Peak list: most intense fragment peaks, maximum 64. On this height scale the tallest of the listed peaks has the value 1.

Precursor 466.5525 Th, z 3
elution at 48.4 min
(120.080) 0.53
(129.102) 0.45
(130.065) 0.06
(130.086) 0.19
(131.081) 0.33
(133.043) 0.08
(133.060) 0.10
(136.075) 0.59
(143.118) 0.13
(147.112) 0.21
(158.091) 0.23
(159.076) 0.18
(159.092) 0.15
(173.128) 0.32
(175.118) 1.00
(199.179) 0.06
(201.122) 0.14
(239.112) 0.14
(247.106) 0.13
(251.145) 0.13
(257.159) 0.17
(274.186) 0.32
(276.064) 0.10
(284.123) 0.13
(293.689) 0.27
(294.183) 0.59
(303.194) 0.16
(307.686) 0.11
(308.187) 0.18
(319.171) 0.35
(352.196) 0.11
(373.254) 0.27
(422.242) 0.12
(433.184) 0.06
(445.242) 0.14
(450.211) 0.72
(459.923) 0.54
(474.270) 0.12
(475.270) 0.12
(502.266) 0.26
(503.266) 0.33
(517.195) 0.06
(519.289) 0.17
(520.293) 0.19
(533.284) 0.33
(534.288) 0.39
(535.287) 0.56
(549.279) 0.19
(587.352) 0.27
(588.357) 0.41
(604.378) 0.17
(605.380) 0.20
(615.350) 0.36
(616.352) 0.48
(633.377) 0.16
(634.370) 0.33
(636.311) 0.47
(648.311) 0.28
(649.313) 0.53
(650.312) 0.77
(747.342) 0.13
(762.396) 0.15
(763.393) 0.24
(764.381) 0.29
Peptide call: SAMTSGVQSVMGSR
ID confidence: 99%
Molecular formula: C54H96N18O21S2 | Calculated mass: 1396.6439 Da | Mass error: -5.9 ppm | Explained intensity: 21% | Cleavages seen: 6 of 13 | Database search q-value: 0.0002 | From protein: Perilipin-3 (Plin3, Q9DBG5) | Organism: Mus musculus
Fragment annotation:
(120.080) 0.53 "n/a"
(129.102) 0.45 "n/a"
(130.065) 0.06 "n/a"
(130.086) 0.19 "n/a"
(131.081) 0.33 "a2"
(133.043) 0.08 "n/a"
(133.060) 0.10 "n/a"
(136.075) 0.59 "n/a"
(143.118) 0.13 "n/a"
(147.112) 0.21 "n/a"
(158.091) 0.23 "y1-17"
(159.076) 0.18 "b2"
(159.092) 0.15 "n/a"
(173.128) 0.32 "n/a"
(175.118) 1.00 "y1"
(199.179) 0.06 "n/a"
(201.122) 0.14 "n/a"
(239.112) 0.14 "n/a"
(247.106) 0.13 "n/a"
(251.145) 0.13 "n/a"
(257.159) 0.17 "n/a"
(274.186) 0.32 "n/a"
(276.064) 0.10 "n/a"
(284.123) 0.13 "n/a"
(293.689) 0.27 "n/a"
(294.183) 0.59 "n/a"
(303.194) 0.16 "n/a"
(307.686) 0.11 "n/a"
(308.187) 0.18 "n/a"
(319.171) 0.35 "y3"
(352.196) 0.11 "n/a"
(373.254) 0.27 "n/a"
(422.242) 0.12 "n/a"
(433.184) 0.06 "y4-17"
(445.242) 0.14 "n/a"
(450.211) 0.72 "y4"
(459.923) 0.54 "n/a"
(474.270) 0.12 "n/a"
(475.270) 0.12 "n/a"
(502.266) 0.26 "n/a"
(503.266) 0.33 "n/a"
(517.195) 0.06 "n/a"
(519.289) 0.17 "n/a"
(520.293) 0.19 "n/a"
(533.284) 0.33 "n/a"
(534.288) 0.39 "n/a"
(535.287) 0.56 "n/a"
(549.279) 0.19 "y5"
(587.352) 0.27 "n/a"
(588.357) 0.41 "n/a"
(604.378) 0.17 "n/a"
(605.380) 0.20 "n/a"
(615.350) 0.36 "n/a"
(616.352) 0.48 "n/a"
(633.377) 0.16 "n/a"
(634.370) 0.33 "n/a"
(636.311) 0.47 "y6"
(648.311) 0.28 "n/a"
(649.313) 0.53 "n/a"
(650.312) 0.77 "n/a"
(747.342) 0.13 "y7-17"
(762.396) 0.15 "n/a"
(763.393) 0.24 "n/a"
(764.381) 0.29 "n/a"

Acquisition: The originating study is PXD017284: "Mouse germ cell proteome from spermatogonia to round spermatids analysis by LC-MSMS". Species of origin: Mus musculus. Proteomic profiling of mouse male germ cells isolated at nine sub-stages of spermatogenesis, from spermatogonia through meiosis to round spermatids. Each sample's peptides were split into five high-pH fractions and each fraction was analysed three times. Experimental condition: material: male germ cells; fraction: fraction 4. Proteins were digested with trypsin. The mass spectrometer used was Q Exactive HF, with HCD as the fragmentation method.